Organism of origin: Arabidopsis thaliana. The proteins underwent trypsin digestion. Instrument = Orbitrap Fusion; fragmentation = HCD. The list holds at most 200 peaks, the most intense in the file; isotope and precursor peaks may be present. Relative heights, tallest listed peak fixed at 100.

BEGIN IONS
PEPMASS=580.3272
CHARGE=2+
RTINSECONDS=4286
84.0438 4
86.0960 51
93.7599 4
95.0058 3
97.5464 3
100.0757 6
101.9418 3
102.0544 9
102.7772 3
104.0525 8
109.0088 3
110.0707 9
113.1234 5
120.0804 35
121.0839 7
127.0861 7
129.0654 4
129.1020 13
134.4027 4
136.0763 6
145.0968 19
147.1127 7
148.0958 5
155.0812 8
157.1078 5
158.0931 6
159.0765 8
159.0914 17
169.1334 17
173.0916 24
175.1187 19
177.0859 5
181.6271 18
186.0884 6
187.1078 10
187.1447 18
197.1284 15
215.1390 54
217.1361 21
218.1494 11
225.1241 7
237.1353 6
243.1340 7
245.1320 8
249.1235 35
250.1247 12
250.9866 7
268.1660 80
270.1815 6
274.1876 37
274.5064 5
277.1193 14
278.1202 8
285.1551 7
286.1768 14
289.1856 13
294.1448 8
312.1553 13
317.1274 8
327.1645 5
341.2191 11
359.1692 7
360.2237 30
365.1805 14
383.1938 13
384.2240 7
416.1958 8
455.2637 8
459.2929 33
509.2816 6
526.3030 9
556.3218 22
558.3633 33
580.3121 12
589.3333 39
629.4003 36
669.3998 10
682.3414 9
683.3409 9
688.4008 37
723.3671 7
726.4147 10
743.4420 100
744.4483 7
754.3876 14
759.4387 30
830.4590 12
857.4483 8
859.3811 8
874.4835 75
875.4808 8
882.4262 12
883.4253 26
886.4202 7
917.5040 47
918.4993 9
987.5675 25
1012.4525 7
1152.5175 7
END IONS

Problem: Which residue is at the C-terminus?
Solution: Lysine [K].

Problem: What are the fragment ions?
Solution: 743.4420 -> y8 | 268.1660 -> b3-H2O | 874.4835 -> y9 | 86.0960 -> L/I immonium | 629.4003 -> y7 | 459.2929 -> y5 | 558.3633 -> y6 | 360.2237 -> y4 | 987.5675 -> y10 | 173.0916 -> b2 | 145.0968 -> a2 | 286.1768 -> b3 | 129.1020 -> y1-H2O | 289.1856 -> y3 | 341.2191 -> int. AVVA | 218.1494 -> y2 | 726.4147 -> y8-NH3 | 155.0812 -> b2-H2O | 875.4808 -> y9 iso1 | 104.0525 -> M immonium | 317.1274 -> int. MNA | 416.1958 -> int. MNAV | 857.4483 -> y9-NH3 | 744.4483 -> y8 iso1 | 147.1127 -> y1 | 384.2240 -> int. NAVV | 285.1551 -> int. NAV | 270.1815 -> int. AVV

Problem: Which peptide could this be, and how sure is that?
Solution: ATLMNAVVAAAK, probability 0.99